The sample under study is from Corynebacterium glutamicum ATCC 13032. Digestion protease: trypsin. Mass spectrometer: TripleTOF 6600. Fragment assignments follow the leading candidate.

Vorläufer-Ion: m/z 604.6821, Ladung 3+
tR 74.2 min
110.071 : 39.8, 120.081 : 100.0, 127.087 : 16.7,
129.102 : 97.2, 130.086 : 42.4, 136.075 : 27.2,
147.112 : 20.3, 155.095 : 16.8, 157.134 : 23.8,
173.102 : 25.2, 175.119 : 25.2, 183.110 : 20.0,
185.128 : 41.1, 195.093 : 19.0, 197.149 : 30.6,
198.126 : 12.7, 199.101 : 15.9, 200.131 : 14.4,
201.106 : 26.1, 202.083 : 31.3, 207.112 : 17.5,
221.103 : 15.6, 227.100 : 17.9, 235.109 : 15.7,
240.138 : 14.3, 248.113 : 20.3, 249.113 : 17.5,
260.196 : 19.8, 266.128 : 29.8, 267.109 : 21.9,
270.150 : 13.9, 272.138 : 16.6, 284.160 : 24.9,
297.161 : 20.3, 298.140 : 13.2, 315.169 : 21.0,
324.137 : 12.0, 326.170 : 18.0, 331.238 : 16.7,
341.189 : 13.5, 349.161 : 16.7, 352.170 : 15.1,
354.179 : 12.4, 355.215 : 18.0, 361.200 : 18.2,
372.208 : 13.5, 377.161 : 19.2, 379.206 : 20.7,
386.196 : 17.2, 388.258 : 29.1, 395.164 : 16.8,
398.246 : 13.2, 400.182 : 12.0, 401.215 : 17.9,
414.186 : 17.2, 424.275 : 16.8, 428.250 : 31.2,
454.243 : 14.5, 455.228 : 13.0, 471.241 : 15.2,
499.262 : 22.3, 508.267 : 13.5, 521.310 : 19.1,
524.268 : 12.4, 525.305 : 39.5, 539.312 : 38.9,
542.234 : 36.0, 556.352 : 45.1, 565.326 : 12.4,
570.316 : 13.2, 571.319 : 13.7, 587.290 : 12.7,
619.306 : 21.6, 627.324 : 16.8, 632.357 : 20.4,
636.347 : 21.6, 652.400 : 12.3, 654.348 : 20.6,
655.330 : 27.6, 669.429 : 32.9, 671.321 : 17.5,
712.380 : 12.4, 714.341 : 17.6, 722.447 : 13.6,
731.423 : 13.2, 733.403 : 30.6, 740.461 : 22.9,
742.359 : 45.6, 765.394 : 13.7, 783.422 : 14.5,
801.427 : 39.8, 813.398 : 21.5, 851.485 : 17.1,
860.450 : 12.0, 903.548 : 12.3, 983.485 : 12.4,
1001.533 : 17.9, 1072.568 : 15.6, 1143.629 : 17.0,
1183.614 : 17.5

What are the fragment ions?
147.112 y1 +K, 260.196 y2 +I, 331.238 y3 +A, 388.258 y4 +G, 525.305 y5 +H, 654.348 y6 +E, 801.427 y7 +F, 401.215 y7(2+), 1001.533 y9 +SL, 1072.568 y10 +A, 1143.629 y11 +A, 556.352 b5, 669.429 b6 +L, 740.461 b7 +A, 129.102 y1-18, 130.086 y1-17, 636.347 y6-18, 783.422 y7-18, 539.312 b5-17, 652.400 b6-17, 722.447 b7-18, 379.206 int. HGAI, 395.164 int. EHGA, 428.250 int. ILSN, 110.071 imm H, 120.081 imm F

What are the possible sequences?
KILSNLAASLFEHGAIK
Match probability: 99%

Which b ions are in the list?
b5, b6 and b7.

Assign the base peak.
The m/z 120.081 peak is imm F, meaning the immonium ion of phenylalanine.

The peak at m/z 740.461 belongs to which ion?
That peak, m/z 740.461, is b7: the first 7 residues (KILSNLA), charge 1+.

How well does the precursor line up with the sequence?
The computed m/z is 604.6841; the error is therefore -3.3 ppm.